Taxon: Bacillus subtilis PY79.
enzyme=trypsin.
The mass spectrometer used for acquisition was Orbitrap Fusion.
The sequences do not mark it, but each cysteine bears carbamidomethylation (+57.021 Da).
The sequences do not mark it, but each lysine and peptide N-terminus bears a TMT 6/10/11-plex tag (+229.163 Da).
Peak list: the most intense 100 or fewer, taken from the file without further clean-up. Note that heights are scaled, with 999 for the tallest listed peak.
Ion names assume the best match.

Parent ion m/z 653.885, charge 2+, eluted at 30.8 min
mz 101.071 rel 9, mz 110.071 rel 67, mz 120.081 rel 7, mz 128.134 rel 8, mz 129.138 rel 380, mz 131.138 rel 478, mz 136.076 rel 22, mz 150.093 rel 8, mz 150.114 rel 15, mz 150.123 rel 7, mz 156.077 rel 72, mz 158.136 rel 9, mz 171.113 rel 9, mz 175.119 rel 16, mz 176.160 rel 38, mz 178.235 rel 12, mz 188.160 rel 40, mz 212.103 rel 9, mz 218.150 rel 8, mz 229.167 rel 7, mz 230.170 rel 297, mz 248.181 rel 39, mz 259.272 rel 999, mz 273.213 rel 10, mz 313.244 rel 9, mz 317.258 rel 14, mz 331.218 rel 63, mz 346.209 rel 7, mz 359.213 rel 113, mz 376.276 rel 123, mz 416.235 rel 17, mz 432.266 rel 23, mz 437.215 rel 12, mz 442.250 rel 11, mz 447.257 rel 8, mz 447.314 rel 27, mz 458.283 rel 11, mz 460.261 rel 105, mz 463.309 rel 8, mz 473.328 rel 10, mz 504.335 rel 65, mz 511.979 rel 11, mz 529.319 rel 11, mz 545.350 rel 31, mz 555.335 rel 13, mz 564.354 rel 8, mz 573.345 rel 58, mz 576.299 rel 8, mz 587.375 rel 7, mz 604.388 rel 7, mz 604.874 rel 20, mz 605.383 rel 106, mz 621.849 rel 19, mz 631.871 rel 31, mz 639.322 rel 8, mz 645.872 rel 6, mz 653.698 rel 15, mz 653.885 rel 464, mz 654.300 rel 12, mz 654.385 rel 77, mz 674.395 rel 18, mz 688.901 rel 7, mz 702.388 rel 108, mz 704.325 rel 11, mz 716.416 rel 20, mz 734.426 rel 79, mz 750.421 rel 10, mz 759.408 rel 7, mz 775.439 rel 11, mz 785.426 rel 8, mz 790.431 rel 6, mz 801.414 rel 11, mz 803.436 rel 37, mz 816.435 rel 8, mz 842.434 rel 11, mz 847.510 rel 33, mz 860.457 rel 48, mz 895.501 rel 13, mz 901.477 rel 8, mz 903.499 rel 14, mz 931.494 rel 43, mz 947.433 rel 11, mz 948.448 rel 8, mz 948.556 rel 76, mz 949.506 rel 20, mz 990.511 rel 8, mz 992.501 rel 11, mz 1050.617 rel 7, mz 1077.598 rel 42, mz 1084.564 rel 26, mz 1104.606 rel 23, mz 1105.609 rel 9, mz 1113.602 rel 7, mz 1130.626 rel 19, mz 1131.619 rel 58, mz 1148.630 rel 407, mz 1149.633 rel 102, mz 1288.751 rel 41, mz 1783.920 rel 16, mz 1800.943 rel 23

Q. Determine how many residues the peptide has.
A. A total of 8 residues.

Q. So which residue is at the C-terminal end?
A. Lysine [K].

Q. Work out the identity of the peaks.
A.
tag reporter: 128.134
tag reporter: 129.138
tag reporter: 131.138
cleaved tag: 230.170
a1: 331.218
b1: 359.213
y1: 376.276
a2: 432.266
b2-18: 442.250
y2: 447.314
b2: 460.261
y3: 504.335
a3: 545.350
b3-18: 555.335
b3: 573.345
y4-18: 587.375
y4: 605.383
precursor^2: 653.885
precursor^2+i: 654.385
a4: 674.395
b4: 702.388
y5-18: 716.416
y5: 734.426
a5: 775.439
b5-18: 785.426
b5: 803.436
y6: 847.510
b6: 860.457
a7: 903.499
b7: 931.494
y7: 948.556

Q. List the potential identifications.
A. ETIETGAK (99%)